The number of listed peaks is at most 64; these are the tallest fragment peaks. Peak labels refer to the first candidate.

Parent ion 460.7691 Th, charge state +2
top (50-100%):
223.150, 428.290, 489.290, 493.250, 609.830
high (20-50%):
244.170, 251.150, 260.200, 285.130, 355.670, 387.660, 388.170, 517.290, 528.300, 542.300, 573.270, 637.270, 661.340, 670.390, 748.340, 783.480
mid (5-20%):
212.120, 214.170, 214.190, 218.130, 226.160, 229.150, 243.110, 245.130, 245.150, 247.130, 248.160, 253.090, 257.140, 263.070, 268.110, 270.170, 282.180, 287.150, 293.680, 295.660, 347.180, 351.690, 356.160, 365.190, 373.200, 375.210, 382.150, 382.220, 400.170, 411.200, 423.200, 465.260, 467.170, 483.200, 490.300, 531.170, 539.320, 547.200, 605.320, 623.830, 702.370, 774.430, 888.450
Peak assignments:
| m/z | ion |
|---|---|
| 260.200 | y2 +LK |
| 428.290 | y4 +PA |
| 670.390 | y6 +NQ |
| 783.480 | y7 +I |
| 251.150 | b2 +HI |
| 365.190 | b3 +N |
| 493.250 | b4 +Q |
| 247.130 | b4²⁺ |
| 295.660 | b5²⁺ +P |
| 661.340 | b6 +A |
| 774.430 | b7 +L |
| 539.320 | y5-NH3 |
| 347.180 | b3-H2O |
| 573.270 | b5-NH3 |
| 465.260 | a4 |
| 282.180 | PAL internal |
| 411.200 | NQPA internal |
Putative IDs:
  HINQPALK, 99%
Elemental formula: C41H69N13O11
Calculated mass: 919.5240 Da
Error: -0.3 ppm
Intensity explained: 32%
Bond coverage: 7 of 7
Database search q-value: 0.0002
Protein match: Outer mitochondrial transmembrane helix translocase (Atad1, Q505J9)
Location: 256-263

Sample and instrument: Sample origin: Rattus norvegicus. Proteolytic enzyme: trypsin. The data come from Q Exactive HF-X.